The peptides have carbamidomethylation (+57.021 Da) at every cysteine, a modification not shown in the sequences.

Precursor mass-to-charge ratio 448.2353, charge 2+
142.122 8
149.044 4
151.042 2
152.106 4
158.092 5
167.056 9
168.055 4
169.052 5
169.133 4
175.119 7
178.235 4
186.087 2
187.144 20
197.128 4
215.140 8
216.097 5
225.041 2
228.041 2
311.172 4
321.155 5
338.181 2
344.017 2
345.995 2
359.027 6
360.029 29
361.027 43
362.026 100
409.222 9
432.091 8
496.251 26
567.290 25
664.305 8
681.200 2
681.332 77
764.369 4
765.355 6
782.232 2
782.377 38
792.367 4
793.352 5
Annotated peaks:
y1-NH3 158.09
y1 175.12
int NA 186.09
a2 187.14
b2-H2O 197.13
b2 215.14
int TN 216.10
b3-H2O 311.17
y2-NH3 321.16
y2 338.18
y3 409.22
y4 496.25
y5 567.29
y6-NH3 664.31
y6 681.33
y7-H2O 764.37
y7-NH3 765.36
y7 782.38
First choice: LTNASAYR - 0.99
Precursor error: +0.1 ppm; Explained intensity: 50%; Bonds covered: 7 of 7; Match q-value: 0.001; Precursor neutral mass: 894.456 Da

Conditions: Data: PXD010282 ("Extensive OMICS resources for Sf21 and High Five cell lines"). The study covers Spodoptera frugiperda and Trichoplusia ni. Experimental condition: strain: High Five; material: cells; extract: tryptic peptides, high pH reversed-phase prefractionated; method: MaxQuant Andromeda peak list, HCD FTMS. For digestion, trypsin was used. Fragment m/z values are singly charged equivalents where a charge could be assigned, and as recorded otherwise.